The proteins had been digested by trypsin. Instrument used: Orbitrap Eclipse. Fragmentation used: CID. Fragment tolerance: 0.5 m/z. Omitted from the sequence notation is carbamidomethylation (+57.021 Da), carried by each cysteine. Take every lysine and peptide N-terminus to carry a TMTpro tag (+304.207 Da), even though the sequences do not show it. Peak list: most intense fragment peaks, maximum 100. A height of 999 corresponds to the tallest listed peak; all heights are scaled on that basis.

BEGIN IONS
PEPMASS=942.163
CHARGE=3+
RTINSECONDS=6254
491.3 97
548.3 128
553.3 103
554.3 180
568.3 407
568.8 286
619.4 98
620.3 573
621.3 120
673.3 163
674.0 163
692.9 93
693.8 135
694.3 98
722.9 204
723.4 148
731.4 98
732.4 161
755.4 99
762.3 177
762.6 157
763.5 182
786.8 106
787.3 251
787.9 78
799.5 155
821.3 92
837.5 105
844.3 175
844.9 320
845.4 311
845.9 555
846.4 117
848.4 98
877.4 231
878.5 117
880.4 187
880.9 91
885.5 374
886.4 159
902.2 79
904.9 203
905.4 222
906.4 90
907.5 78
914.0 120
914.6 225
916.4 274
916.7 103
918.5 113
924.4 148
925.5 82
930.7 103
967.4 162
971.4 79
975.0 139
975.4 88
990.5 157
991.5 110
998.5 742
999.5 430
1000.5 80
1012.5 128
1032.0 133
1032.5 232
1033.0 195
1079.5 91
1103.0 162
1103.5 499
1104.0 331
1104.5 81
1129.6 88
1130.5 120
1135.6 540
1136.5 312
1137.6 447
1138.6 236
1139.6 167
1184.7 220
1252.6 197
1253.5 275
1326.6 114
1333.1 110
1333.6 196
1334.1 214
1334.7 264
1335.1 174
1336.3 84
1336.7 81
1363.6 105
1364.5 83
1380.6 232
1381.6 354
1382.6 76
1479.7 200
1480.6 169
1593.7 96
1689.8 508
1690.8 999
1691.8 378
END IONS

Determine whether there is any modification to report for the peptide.
Negative.

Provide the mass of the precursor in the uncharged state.
It is 2823.467 Da, since (m/z − 1.00728) × 3 gives that value.

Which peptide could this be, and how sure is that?
GEEPPALHPLVQDFLDTLTSGQR
P(correct): 0.99

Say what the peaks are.
491.3 = b2, 548.3 = y5, 568.3 = b8 2+, 620.3 = b3, 621.3 = b3 13C, 673.3 = b10 2+, 722.9 = b11 2+, 762.3 = y7, 844.9 = b13 2+, 845.9 = y15 2+, 877.4 = y8, 878.5 = y8 13C, 885.5 = b6, 886.4 = b6 13C, 914.0 = y16 2+, 918.5 = b14 2+, 975.0 = b15 2+, 990.5 = y9, 991.5 = y9 13C, 998.5 = b7, 999.5 = b7 13C, 1032.5 = b16 2+, 1103.5 = y20 2+, 1135.6 = b8, 1136.5 = b8 13C, 1137.6 = y10, 1138.6 = y10 13C, 1252.6 = y11, 1380.6 = y12, 1479.7 = y13, 1480.6 = y13 13C, 1689.8 = y15

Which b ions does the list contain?
b2, b3, b6, b7, b8, b10, b11, b13, b14, b15 and b16.

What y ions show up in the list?
y5, y7, y8, y9, y10, y11, y12, y13, y15, y16 and y20.

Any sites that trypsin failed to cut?
Missed cleavages: none.

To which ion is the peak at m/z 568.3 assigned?
The annotation at m/z 568.3 is b8 2+, which stands for the first 8 residues (GEEPPALH), charge 2+.